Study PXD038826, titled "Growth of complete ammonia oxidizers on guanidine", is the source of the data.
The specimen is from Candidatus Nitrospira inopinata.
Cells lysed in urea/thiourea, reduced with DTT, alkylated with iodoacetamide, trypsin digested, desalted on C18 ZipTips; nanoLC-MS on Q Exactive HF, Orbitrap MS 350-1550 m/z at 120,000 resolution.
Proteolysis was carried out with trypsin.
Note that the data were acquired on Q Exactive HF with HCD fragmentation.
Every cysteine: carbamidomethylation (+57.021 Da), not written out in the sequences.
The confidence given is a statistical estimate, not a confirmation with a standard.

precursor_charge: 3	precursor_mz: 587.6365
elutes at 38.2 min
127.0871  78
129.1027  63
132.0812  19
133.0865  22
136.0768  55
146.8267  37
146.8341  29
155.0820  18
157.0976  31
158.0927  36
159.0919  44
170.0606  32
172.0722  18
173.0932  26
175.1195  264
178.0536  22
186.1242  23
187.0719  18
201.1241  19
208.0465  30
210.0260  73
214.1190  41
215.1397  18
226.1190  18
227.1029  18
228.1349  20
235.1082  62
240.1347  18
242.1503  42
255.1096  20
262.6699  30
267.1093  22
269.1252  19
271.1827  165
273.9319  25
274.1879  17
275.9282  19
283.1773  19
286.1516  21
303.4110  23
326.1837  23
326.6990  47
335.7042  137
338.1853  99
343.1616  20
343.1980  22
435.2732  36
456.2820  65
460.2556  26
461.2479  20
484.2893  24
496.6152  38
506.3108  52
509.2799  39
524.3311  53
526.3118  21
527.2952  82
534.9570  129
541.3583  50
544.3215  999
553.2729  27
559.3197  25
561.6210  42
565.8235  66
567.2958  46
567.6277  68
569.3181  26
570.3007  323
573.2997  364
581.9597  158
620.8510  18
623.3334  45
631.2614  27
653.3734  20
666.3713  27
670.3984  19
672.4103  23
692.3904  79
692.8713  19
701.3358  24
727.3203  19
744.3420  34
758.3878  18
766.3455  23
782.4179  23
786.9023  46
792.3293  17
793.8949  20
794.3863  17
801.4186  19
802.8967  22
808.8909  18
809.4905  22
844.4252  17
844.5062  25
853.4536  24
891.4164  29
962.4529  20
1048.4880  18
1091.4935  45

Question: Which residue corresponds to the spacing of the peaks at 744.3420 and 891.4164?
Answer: gap=147.0744; residue=phenylalanine (F); residue mass=147.0684

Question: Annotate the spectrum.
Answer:
y1 +R: 175.1195
y4 +PIR: 541.3583
y4^2: 271.1827
y5 +E: 670.3984
y5^2: 335.7042
y8^2 +FAE: 509.2799
y9^2 +L: 565.8235
y10^2 +D: 623.3334
b1 +(carb)-Q: 172.0722
b5: 631.2614
b6 +L: 744.3420
b7 +F: 891.4164
b8 +A: 962.4529
b9 +E: 1091.4935
b13^2: 793.8949
y1-NH3: 158.0927
y4-NH3: 524.3311
y4-NH3^2: 262.6699
y5-NH3: 653.3734
y5-H2O^2: 326.6990
y6-NH3: 782.4179
y7-NH3: 853.4536
y11-NH3^2: 692.8713
y12-NH3^2: 758.3878
y13-NH3^2: 786.9023
b6-NH3: 727.3203
p-NH3^3: 581.9597

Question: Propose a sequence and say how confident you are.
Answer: (carb)-QGMRDLFAEEPIRR, probability 85%

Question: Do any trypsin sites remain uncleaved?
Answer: Count: 2. Location: after R4 and R13.

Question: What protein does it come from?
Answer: Uncharacterized 37.6 kDa protein in cld 5'region (NITINOP_1650, A0A0S4KQA8), residues 71 to 84.

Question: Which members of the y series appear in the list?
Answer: y1, y4, y5, y8, y9 and y10.

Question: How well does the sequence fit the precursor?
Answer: We calculate m/z 587.6335, so the error is +5.0 ppm.